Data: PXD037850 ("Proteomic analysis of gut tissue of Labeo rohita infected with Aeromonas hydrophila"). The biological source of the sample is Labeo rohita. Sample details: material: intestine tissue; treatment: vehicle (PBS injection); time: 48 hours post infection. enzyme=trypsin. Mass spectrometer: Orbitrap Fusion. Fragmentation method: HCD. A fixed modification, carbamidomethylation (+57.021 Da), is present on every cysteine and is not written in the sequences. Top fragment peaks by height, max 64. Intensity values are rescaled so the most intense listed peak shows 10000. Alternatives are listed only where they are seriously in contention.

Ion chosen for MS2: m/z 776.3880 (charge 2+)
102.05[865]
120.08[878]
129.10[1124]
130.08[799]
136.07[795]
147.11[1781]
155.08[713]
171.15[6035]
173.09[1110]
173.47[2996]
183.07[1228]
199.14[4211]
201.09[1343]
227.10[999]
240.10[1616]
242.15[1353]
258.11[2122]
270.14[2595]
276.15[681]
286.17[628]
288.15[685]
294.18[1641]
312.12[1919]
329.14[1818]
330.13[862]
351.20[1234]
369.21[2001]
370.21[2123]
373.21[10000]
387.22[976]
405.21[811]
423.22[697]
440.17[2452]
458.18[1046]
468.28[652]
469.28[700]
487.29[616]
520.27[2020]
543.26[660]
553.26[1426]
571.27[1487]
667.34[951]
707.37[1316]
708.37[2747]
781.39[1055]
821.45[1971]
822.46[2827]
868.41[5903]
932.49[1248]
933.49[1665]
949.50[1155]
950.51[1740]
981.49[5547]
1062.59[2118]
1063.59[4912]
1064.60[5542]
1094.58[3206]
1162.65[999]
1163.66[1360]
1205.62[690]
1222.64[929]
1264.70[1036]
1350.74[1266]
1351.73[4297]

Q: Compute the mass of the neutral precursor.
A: Multiplying (m/z − 1.00728) by 2 gives a neutral mass of 1550.761 Da.

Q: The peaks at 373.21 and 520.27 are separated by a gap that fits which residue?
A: The gap is 147.06, which matches phenylalanine (F), residue mass 147.07.

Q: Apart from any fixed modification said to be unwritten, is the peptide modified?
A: No, there is none to report.

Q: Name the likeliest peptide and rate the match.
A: EAEQLISNFFPEK [firm]

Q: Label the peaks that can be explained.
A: y3 (373.21), y7 (868.41), y8 (981.49), y9 (1094.58), b4-H2O (440.17), y4 (520.27), b3-H2O (312.12), int AEQ (329.14), y1 (147.11), b5 (571.27), b5-H2O (553.26), b2 (201.09), b2-H2O (183.07), y1-H2O (129.10), a2 (173.09), y6 (781.39), b4 (458.18), y5 (667.34), y10 (1222.64), imm. F (120.08), a1 (102.05), b3 (330.13), y1-NH3 (130.08), y10-NH3 (1205.62), y2 (276.15)

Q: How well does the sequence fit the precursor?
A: Taking 776.3881 as the calculated m/z, the error equals -0.1 ppm.

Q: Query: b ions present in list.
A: b2, b3, b4 and b5.

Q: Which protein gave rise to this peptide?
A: Proteasome activator complex subunit 1 (ROHU_020909, A0A498N022), residues 34 to 46; the same sequence is also encoded elsewhere (other genes: 1).

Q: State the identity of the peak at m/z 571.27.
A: The signal at m/z 571.27 is annotated b5: the first 5 residues (EAEQL), charge 1+.